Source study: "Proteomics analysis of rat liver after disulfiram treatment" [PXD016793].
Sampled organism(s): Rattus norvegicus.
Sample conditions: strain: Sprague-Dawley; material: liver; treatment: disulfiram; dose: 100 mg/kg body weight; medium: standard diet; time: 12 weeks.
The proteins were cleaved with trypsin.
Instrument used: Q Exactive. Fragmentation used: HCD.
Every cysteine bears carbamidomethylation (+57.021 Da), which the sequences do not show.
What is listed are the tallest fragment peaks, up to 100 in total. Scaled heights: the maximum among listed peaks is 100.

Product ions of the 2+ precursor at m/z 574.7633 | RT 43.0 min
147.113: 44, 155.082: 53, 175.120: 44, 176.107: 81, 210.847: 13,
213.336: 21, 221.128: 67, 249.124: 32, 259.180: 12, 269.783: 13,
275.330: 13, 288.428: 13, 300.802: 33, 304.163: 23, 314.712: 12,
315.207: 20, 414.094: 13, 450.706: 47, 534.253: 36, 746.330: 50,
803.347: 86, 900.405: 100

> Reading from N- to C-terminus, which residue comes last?
It is arginine (R).

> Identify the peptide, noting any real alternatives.
FTPGPDTEER (almost certain)

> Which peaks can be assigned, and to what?
* 900.405 = y8
* 803.347 = y7
* 221.128 = a2
* 155.082 = internal-PG
* 746.330 = y6
* 450.706 = y8++
* 175.120 = y1
* 534.253 = y4
* 249.124 = b2
* 304.163 = y2

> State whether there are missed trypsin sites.
No, none.

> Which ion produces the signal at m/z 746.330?
The peak at m/z 746.330 comes from y6, that is, the last 6 residues (PDTEER), charge 1+.

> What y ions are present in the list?
y1, y2, y4, y6, y7 and y8.